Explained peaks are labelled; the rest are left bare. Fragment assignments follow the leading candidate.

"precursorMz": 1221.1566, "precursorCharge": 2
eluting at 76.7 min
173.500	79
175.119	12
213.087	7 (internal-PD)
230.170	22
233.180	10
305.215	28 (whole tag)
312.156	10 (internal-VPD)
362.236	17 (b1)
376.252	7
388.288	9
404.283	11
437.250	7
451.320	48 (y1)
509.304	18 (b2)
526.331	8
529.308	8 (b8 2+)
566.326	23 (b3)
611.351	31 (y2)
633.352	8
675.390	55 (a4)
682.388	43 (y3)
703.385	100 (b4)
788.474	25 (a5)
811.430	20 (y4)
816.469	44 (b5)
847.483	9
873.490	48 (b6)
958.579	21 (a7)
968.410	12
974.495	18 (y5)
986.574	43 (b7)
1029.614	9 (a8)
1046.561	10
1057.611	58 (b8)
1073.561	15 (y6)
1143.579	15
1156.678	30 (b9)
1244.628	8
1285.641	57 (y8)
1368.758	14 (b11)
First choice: (tmtpro)-GFGHIGIAVPDVYEAC(cam)K(tmtpro)
Estimated confidence: 0.99
Formula: C99[13C]14H175N23[15N]4O30S
Mass error: -3.4 ppm
Intensity explained: 77%
Bonds covered: 15 of 16
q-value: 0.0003
Protein: Lactoylglutathione lyase (Glo1, Q6P7Q4)

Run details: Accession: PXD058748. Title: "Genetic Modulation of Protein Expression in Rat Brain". The sample originates from Rattus norvegicus. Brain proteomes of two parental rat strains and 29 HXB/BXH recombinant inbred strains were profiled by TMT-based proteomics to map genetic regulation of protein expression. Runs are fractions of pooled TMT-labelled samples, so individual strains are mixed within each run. Experimental condition: material: whole brain. The enzyme used for digestion was trypsin. Instrument: Orbitrap Fusion; fragmentation: HCD.